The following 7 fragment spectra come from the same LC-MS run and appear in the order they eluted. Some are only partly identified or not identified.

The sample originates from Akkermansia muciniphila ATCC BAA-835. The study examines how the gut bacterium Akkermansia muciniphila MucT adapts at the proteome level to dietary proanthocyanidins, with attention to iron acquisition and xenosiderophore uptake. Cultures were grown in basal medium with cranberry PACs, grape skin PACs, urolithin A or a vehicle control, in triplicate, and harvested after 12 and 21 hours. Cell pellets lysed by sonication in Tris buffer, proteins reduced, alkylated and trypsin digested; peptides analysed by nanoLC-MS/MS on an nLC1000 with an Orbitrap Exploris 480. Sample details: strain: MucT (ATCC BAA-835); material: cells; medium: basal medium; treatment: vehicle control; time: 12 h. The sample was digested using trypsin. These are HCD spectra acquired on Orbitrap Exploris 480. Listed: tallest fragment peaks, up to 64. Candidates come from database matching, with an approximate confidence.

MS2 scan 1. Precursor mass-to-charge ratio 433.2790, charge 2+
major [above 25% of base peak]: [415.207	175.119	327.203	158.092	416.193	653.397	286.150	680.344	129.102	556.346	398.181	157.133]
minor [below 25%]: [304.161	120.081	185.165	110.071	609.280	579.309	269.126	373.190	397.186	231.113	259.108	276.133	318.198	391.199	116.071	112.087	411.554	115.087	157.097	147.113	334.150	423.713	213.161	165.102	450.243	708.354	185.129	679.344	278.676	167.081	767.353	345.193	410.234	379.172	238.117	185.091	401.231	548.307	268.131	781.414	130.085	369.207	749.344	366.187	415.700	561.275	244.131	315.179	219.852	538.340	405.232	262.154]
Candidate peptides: {"VLPPSKPK": "moderate"}
Fragment assignments: 129.102 y1-H2O, 130.085 y1-NH3, 147.113 y1, 185.165 a2, 213.161 b2, 278.676 y5²⁺, 318.198 y6-H2O²⁺, 327.203 y6²⁺, 538.340 y5-H2O, 556.346 y5, 653.397 y6

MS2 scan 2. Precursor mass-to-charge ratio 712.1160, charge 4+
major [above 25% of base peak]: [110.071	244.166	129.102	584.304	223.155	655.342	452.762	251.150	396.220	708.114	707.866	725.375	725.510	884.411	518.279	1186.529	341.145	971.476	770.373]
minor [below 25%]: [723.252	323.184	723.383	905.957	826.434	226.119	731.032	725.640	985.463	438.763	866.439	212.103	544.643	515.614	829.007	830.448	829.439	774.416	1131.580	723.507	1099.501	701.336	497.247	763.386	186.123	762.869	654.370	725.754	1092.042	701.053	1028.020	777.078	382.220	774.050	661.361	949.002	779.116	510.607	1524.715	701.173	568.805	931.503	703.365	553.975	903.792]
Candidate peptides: {"HIFKHGALMTGKPQISNTNDAPNEPK": "very high"}
Monoisotopic mass: 2844.4341 Da; Organism: Akkermansia muciniphila
Fragment assignments: 110.071 imm. H, 129.102 y1-H2O, 186.123 int GK, 212.103 int PN, 223.155 a2, 226.119 int PQ, 244.166 y2, 251.150 b2, 323.184 b5-H2O²⁺, 341.145 int PNE, 396.220 b7²⁺, 452.762 b8²⁺, 518.279 b9²⁺, 553.975 b15³⁺, 568.805 b10²⁺, 584.304 y5, 655.342 y6, 661.361 b12²⁺, 703.365 b6-NH3, 707.866 prec-NH3⁴⁺, 708.114 prec-NH3⁴⁺ iso1, 731.032 b20³⁺, 762.869 y14²⁺, 770.373 y7, 774.050 y22³⁺, 774.416 b7-NH3, 830.448 b15²⁺, 884.411 y8, 905.957 y17²⁺, 971.476 y18²⁺, 985.463 y9, 1028.020 y19²⁺, 1092.042 y21²⁺, 1099.501 y10, 1131.580 b21²⁺, 1186.529 y11, 1524.715 y14

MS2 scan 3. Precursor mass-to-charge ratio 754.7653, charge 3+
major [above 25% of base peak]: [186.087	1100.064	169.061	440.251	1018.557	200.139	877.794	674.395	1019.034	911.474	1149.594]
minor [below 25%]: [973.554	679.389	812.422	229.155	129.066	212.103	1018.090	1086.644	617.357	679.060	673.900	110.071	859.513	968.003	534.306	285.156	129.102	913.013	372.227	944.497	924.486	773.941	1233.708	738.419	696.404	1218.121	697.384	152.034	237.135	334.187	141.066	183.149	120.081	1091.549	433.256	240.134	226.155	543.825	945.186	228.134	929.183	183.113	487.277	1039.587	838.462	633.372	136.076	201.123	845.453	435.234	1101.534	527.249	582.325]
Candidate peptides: {"NLPLGTNVTVTISQKPVQPKQ": "high"}
Monoisotopic mass: 2261.2743 Da; Organism: Akkermansia muciniphila
Fragment assignments: 129.066 y1-H2O, 200.139 a2, 228.134 b2, 372.227 y3, 582.325 y5-NH3, 679.060 y19³⁺, 679.389 y19³⁺ iso1, 696.404 y6, 913.013 y17²⁺, 1018.090 y19²⁺, 1039.587 y9

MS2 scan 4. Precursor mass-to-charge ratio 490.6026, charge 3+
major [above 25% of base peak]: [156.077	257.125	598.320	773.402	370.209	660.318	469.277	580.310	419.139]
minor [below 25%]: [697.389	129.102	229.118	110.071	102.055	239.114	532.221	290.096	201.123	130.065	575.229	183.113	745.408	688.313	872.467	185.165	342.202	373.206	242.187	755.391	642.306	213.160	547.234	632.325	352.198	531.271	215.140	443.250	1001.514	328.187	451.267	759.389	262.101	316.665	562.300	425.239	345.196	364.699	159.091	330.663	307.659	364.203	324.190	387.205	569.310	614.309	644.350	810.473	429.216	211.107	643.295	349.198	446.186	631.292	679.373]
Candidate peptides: {"LKCWELVEVLTH": "high"}
Monoisotopic mass: 1468.7748 Da; Organism: Akkermansia muciniphila
Fragment assignments: 102.055 imm. E, 110.071 imm. H, 156.077 y1, 159.091 imm. W, 185.165 int LV-CO, 201.123 int VE-CO, 211.107 int VE-H2O, 213.160 int LV, 215.140 int LT, 229.118 int VE, 239.114 y2-H2O, 242.187 b2, 257.125 y2, 262.101 int CW-CO, 290.096 int CW, 324.190 int ELV-H2O, 328.187 int VEV, 330.663 b5²⁺, 342.202 int ELV, 345.196 b3, 349.198 y6²⁺, 352.198 y3-H2O, 370.209 y3, 387.205 b6²⁺, 419.139 int CWE, 429.216 int WEL, 443.250 int EVLT, 451.267 y4-H2O, 469.277 y4, 531.271 b4, 532.221 int CWEL, 547.234 int KCWE, 580.310 y5-H2O, 598.320 y5, 632.325 a5, 642.306 b5-H2O, 643.295 b5-NH3, 660.318 b5, 679.373 y6-H2O, 697.389 y6, 745.408 a6, 755.391 b6-H2O, 773.402 b6, 810.473 y7, 872.467 b7, 1001.514 b8

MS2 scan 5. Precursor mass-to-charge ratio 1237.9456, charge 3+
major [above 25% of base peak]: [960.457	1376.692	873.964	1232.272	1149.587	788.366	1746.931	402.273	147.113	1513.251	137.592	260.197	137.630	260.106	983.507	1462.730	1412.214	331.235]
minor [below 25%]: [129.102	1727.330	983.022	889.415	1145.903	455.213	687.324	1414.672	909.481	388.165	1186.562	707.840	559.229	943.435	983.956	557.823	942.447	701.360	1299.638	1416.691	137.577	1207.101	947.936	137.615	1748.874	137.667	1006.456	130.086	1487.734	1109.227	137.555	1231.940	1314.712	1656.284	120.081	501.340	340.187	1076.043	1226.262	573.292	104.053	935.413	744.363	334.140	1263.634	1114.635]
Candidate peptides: {"MQQGNKTTAPEIDFGEFAPATYAEWREAAVAALK": "very high"}
Monoisotopic mass: 3710.8039 Da; Organism: Akkermansia muciniphila
Fragment assignments: 104.053 imm. M, 120.081 imm. F, 129.102 y1-H2O, 130.086 y1-NH3, 147.113 y1, 260.106 b2, 260.197 y2, 331.235 y3, 334.140 int FGE, 340.187 int PEI, 388.165 b3, 402.273 y4, 455.213 int PEID, 501.340 y5, 557.823 y10²⁺, 559.229 b5, 687.324 b6, 707.840 b13²⁺, 788.366 b7, 873.964 y16²⁺, 889.415 b8, 909.481 y17²⁺, 942.447 b9-H2O, 943.435 b9-NH3, 947.936 b17²⁺, 960.457 b9, 983.022 y18²⁺, 1076.043 y20²⁺, 1114.635 y10, 1149.587 y21²⁺, 1186.562 b11, 1207.101 y22²⁺, 1231.940 prec-H2O³⁺, 1232.272 prec-NH3³⁺, 1263.634 y23²⁺, 1299.638 b12, 1314.712 y12, 1376.692 y25²⁺, 1412.214 y26²⁺, 1414.672 b13, 1462.730 y27²⁺, 1513.251 y28²⁺, 1746.931 y16

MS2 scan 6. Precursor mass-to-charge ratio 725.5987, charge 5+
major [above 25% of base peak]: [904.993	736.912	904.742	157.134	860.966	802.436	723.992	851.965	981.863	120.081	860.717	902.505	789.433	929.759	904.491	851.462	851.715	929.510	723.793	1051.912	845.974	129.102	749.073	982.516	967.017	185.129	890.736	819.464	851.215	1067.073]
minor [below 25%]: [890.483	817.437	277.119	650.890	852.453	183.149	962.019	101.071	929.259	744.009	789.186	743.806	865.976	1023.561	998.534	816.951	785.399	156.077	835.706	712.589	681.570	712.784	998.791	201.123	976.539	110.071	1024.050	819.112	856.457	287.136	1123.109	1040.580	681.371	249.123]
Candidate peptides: {"ALTGQPLPDKDLNKSLETVMGDFAIVSREPIIR": "high"}
Monoisotopic mass: 3622.9393 Da; Organism: Akkermansia muciniphila
Fragment assignments: 101.071 imm. Q, 120.081 imm. F, 157.134 a2, 185.129 b2, 287.136 int TGQ, 650.890 y11²⁺, 736.912 y13²⁺, 802.436 y14²⁺, 851.965 y15²⁺, 902.505 y16²⁺, 967.017 y17²⁺, 981.863 y26³⁺, 1023.561 y18²⁺, 1051.912 y28³⁺, 1067.073 y19²⁺

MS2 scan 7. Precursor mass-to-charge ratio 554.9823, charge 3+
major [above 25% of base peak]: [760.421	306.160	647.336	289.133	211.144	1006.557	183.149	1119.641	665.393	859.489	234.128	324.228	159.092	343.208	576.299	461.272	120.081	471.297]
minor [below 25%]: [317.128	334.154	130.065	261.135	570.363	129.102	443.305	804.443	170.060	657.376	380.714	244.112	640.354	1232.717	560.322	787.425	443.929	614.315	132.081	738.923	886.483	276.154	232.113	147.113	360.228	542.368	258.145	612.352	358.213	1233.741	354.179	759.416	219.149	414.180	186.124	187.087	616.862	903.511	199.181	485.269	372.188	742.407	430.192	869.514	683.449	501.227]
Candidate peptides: {"WFPLLFVLADGKEK": "very high"}
Monoisotopic mass: 1661.9181 Da; Organism: Akkermansia muciniphila
Fragment assignments: 120.081 imm. F, 129.102 y1-H2O, 147.113 y1, 159.092 imm. W, 183.149 int PL-CO, 186.124 int GK, 211.144 int PL, 258.145 y2-H2O, 276.154 y2, 306.160 a2, 324.228 int PLL, 334.154 b2, 358.213 int FPL, 360.228 int LFV, 372.188 int ADGK, 380.714 y7²⁺, 430.192 int DGKE, 443.929 y12³⁺, 461.272 y4, 471.297 int FPLL, 560.322 y10²⁺, 570.363 int PLLFV, 576.299 y5, 616.862 y11²⁺, 647.336 y6, 657.376 b5, 665.393 y12²⁺, 683.449 int PLLFVL, 738.923 y13²⁺, 742.407 y7-H2O, 760.421 y7, 804.443 b6, 859.489 y8, 903.511 b7, 1006.557 y9, 1119.641 y10, 1232.717 y11